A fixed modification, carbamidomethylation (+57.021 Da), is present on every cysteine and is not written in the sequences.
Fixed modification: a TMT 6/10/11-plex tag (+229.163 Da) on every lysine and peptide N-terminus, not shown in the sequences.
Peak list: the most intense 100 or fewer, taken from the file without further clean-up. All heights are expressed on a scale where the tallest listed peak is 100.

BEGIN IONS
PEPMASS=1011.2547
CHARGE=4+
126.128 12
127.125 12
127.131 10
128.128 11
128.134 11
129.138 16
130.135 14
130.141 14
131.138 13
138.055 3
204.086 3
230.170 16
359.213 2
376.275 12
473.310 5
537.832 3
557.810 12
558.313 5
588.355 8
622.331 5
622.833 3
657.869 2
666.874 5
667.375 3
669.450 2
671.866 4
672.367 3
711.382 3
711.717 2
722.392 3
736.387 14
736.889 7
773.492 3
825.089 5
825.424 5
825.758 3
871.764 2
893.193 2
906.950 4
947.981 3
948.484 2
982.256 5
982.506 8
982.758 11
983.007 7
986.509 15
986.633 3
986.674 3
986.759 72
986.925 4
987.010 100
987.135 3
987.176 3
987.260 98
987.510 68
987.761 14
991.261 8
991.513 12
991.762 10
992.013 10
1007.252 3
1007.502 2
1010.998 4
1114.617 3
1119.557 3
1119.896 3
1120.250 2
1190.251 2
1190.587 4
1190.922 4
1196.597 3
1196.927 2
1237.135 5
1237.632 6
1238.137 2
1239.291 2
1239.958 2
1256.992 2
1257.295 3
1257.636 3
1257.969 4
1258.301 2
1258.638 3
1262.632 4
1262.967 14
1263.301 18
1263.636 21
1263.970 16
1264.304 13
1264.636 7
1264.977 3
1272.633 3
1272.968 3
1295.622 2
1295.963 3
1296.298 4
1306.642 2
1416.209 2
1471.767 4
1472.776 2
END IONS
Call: EGKPEDEVEPEDEEKS(ph)DEEEKPDK 99%
PTMs: phosphorylation on S16 | Formula: C155[13C]20H279N33[15N]5O67P | Monoisotopic mass: 4040.9853 Da | Bonds covered: 13 of 23 | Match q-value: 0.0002 | Protein: Transcription elongation factor A like 3 (Tceal6, M0RBL8) | Location: 15-38 | Organism: Rattus norvegicus | Order taken from the database: G2-K3, P4-D6, P10-D12, K15-D17, P22-D23
Assignments:
987.010 → p-H3PO4(4+)+i
987.260 → p-H3PO4(4+)+2i
986.759 → p-H3PO4(4+)
987.510 → p-H3PO4(4+)+3i
230.170 → intact tag
129.138 → tag reporter
986.509 → y10(2+)
736.387 → b9(2+)
130.141 → tag reporter
130.135 → tag reporter
131.138 → tag reporter
376.275 → y1
127.125 → tag reporter
126.128 → tag reporter
557.810 → b6(2+)
128.134 → tag reporter
128.128 → tag reporter
127.131 → tag reporter
588.355 → y3
736.889 → b9(2+)+i
1237.632 → y15-H3PO4(2+)+i
622.331 → b7(2+)
666.874 → y7(2+)
473.310 → y4(2+)
558.313 → b6(2+)+i
1237.135 → y15-H3PO4(2+)
906.950 → b12(2+)
1471.767 → b9
671.866 → b8(2+)
773.492 → b3
667.375 → y7(2+)+i
622.833 → b7(2+)+i
537.832 → y5(2+)
672.367 → b8(2+)+i
1114.617 → b6
1472.776 → b9+i
657.869 → y7-H2O(2+)
1238.137 → y15-H3PO4(2+)+2i
1306.642 → b17-H3PO4(2+)
359.213 → b1

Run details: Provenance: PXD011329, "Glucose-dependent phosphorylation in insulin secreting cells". The sample was sourced from Rattus norvegicus. Experimental condition: strain: INS-1E; material: cell lysate; medium: Krebs-Ringer bicarbonate HEPES buffer; extract: TiO2 phosphopeptide-enriched; multiplexed conditions: high glucose 16.7 mM and low glucose 2.5 mM at 5, 30 and 60 min. Protease used: trypsin. These spectra were measured on LTQ Orbitrap Elite.